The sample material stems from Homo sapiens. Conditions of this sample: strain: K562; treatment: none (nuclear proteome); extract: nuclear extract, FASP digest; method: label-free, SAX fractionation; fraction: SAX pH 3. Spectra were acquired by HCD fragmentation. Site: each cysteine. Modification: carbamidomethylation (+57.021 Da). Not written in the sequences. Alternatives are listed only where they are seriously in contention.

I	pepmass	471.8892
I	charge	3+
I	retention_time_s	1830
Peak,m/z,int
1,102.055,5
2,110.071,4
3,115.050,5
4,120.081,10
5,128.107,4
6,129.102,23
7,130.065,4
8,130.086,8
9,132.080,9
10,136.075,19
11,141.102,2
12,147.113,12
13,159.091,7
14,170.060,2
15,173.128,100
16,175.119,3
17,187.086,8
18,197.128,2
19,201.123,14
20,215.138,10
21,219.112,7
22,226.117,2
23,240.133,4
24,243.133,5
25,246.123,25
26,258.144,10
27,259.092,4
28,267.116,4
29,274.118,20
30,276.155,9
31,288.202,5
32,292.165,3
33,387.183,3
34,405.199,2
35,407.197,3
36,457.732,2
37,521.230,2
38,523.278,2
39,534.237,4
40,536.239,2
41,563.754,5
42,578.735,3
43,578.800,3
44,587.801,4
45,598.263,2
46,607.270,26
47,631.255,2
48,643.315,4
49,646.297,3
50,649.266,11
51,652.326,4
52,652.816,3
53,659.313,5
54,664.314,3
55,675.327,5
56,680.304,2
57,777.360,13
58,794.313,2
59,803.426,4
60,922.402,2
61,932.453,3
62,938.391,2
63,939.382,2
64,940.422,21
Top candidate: SLSWYKDEEEK (prob. 0.99)
Chemical formula: C63H92N14O23
Theoretical neutral mass: 1412.6460 Da
Explained intensity: 69%
Bonds covered: 9 of 10
From protein: Dynamin-2 (DNM2, P50570)
Residues: 549-559
Organism: Homo sapiens
Neutral mass: 1412.646 Da
Residues the ladder does not order: S1-L2
Peak annotations: immonium E (102.055); y1-H2O (129.102); y1-NH3 (130.086); immonium Y (136.075); y1 (147.113); immonium W (159.091); a2 (173.128); b2 (201.123); int SW-CO (246.123); y2-H2O (258.144); int EE (259.092); int SW (274.118); y2 (276.155); int YK (292.165); y3-H2O (387.183); y3 (405.199); y4 (534.237); y8^2+ (563.754); y9-H2O^2+ (598.263); y9^2+ (607.270); y5-H2O (631.255); y5 (649.266); y6 (777.360); y7 (940.422)